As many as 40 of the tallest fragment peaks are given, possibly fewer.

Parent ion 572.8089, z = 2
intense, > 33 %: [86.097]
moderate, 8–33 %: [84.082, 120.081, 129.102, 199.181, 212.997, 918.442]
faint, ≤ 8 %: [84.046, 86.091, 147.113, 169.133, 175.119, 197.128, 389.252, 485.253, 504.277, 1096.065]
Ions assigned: [(175.119, "y1"), (389.252, "y3"), (504.277, "y4"), (918.442, "y8"), (199.181, "a2"), (86.097, "imm L/I")]
Call: IIGNGWDLTR
Probability: 80%
Runners-up: LIGNGWDLTR (10%)
The I/L forms fit the peaks equally well.

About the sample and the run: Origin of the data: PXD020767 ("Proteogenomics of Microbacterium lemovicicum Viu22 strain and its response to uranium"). The sample derives from Microbacterium sp. LEw-1055. Sample conditions: strain: Viu22. Protein digestion was performed with trypsin. Recorded on Q Exactive HF.